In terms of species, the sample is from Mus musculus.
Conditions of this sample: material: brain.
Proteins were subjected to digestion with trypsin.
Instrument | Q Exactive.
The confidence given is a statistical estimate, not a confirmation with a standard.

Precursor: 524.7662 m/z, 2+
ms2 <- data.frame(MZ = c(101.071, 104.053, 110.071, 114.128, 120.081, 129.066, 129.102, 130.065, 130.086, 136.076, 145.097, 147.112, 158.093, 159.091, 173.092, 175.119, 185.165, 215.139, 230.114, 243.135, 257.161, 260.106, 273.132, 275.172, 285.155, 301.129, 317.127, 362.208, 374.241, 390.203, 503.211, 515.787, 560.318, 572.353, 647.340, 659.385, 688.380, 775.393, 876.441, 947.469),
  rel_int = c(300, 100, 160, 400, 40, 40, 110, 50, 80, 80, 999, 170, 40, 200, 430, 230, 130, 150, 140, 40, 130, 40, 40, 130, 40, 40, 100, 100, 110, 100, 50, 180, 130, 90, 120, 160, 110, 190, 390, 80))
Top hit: TAGMQWVQK (confident, 99%)
Modifications: none; Elemental formula: C46H73N13O13S; Precursor mass error: +0.7 ppm; Bonds covered: 8 of 8; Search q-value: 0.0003; From protein: MRP5 (Ighv9-4, Q925S1); Protein's organism: Mus musculus
Assigned peaks:
101.071: Imm-Q
104.053: Imm-M
129.066: internal AG
129.102: y1-H2O
130.086: y1-NH3
145.097: a2
147.112: y1
159.091: Imm-W
173.092: b2
230.114: b3
257.161: y2-H2O
260.106: internal MQ
275.172: y2
317.127: internal GMQ
374.241: y3
503.211: internal GMQW
560.318: y4
688.380: y5
876.441: y7
947.469: y8